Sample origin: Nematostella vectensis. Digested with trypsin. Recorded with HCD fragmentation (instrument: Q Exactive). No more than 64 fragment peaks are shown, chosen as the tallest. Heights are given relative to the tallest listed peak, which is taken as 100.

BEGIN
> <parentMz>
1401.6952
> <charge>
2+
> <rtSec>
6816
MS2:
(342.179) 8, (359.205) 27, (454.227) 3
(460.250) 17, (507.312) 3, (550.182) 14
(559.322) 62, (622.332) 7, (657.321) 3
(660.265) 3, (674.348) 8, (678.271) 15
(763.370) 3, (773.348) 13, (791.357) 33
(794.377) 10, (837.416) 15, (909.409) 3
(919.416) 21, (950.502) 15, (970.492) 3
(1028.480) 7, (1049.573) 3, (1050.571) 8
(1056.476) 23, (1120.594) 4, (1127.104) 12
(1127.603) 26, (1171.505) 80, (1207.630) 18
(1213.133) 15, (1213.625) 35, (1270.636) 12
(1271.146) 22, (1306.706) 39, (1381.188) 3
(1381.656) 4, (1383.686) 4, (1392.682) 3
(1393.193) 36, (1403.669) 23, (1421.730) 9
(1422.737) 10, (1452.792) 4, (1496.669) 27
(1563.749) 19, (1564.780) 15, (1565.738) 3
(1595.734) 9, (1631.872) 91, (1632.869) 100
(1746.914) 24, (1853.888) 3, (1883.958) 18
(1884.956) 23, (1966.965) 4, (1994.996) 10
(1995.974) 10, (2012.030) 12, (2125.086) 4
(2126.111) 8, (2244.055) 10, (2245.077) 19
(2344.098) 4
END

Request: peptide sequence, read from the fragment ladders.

Precursor m/z 1401.6952 at 2+ works out to 2801.376 Da neutral mass.

y series, reading in from the C-terminus, initial value water plus a proton (19.018):
y(n) 359.205: +340.187 = residues left unassigned
y(n) 460.250: +101.045 = T
y(n) 559.322: +99.072 = V
y(n) 674.348: +115.026 = D
y(n) 837.416: +163.068 = Y
y(n) 950.502: +113.086 = L/I
y(n) 1049.573: +99.071 = V
y(n) 1120.594: +71.021 = A
y(n) 1207.630: +87.036 = S
y(n) 1306.706: +99.076 = V
y(n) 1421.730: +115.024 = D
y(n) 1631.872: +210.142 = a gap that fits L/I + P (order open)
y(n) 1746.914: +115.042 = D
y(n) 1883.958: +137.044 = H
y(n) 2012.030: +128.072 = Q
Remaining mass between the last y ion and MH+: 790.35 = residues left unassigned

From a start of one proton (1.007), the b ions read from the N-terminal end:
b(n) 550.182: +549.175 = residues left unassigned
b(n) 678.271: +128.089 = K
b(n) 791.357: +113.086 = L/I
b(n) 919.416: +128.059 = Q
b(n) 1056.476: +137.060 = H
b(n) 1171.505: +115.029 = D
b(n) 1381.656: +210.151 = a gap that fits L/I + P (order open)
b(n) 1496.669: +115.013 = D
b(n) 1595.734: +99.065 = V
b(n) 2244.055: +648.321 = residues left unassigned

Combined: <gap 549.175>KLQHD<gap 210.151>DVSAVLYDVT<gap 340.187>. These steps give only the mass of each gap. Mass does not tell L from I, so L stands for either.

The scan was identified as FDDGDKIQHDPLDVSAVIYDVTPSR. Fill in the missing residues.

549.175 = FDDGD (calculated 549.171)
210.151 = PL (calculated 210.137)
340.187 = PSR (calculated 340.186)
Whole peptide: calculated 2801.351 Da, measured 2801.376.

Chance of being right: 0.99
Fragment annotation:
| m/z | ion |
|---|---|
| 342.179 | y(3)-NH3 |
| 359.205 | y(3) |
| 460.250 | y(4) |
| 550.182 | b(5) |
| 559.322 | y(5) |
| 657.321 | y(6)-NH3 |
| 660.265 | b(6)-H2O |
| 674.348 | y(6) |
| 678.271 | b(6) |
| 763.370 | a(7) |
| 773.348 | b(7)-H2O |
| 791.357 | b(7) |
| 837.416 | y(7) |
| 919.416 | b(8) |
| 950.502 | y(8) |
| 1028.480 | a(9) |
| 1049.573 | y(9) |
| 1056.476 | b(9) |
| 1120.594 | y(10) |
| 1127.104 | y(20)++ |
| 1127.603 | y(20)++ M+1 |
| 1171.505 | b(10) |
| 1207.630 | y(11) |
| 1213.133 | y(22)++ |
| 1213.625 | y(22)++ M+1 |
| 1270.636 | y(23)++ |
| 1271.146 | y(23)++ M+1 |
| 1306.706 | y(12) |
| 1381.656 | b(12) |
| 1392.682 | precursor-H2O++ |
| 1393.193 | precursor-NH3++ |
| 1421.730 | y(13) |
| 1422.737 | y(13) M+1 |
| 1496.669 | b(13) |
| 1595.734 | b(14) |
| 1631.872 | y(15) |
| 1632.869 | y(15) M+1 |
| 1746.914 | y(16) |
| 1883.958 | y(17) |
| 1884.956 | y(17) M+1 |
| 1994.996 | y(18)-NH3 |
| 2012.030 | y(18) |
| 2125.086 | y(19) |
| 2244.055 | b(20) |
| 2245.077 | b(20) M+1 |